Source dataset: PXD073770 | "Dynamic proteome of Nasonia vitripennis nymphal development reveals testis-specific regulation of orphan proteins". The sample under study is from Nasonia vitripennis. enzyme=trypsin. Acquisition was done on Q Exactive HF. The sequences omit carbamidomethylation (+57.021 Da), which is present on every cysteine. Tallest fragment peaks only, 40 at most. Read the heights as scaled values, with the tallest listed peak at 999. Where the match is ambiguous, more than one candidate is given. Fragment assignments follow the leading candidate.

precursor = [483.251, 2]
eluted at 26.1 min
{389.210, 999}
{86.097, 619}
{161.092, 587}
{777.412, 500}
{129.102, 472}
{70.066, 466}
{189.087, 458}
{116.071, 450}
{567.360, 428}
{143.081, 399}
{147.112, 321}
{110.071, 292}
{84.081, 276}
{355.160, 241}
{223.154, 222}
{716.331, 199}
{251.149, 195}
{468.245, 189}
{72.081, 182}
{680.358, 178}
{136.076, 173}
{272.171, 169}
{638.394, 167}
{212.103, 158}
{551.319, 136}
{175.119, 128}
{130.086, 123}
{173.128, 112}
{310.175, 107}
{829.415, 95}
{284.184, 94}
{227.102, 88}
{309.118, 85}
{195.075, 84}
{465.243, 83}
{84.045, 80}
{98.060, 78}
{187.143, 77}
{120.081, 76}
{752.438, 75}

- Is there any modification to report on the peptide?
  No.

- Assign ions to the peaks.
  147.112 y1, 310.175 y2, 551.319 y4, 680.358 y5, 777.412 y6, 389.210 y6++, 189.087 b2, 129.102 y1-H2O, 130.086 y1-NH3, 161.092 a2, 227.102 int PE, 355.160 int PEQ, 468.245 int PEQL, 70.066 immonium P, 84.045 immonium E-H2O, 84.081 immonium K-NH3, 86.097 immonium L/I, 136.076 immonium Y

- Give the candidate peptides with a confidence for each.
  STPEQLYK (prob. 99%)

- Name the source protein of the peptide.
  Spectrin beta chain (A0A7M7QIP2), residues 2298 to 2305 (shared; other genes: 7).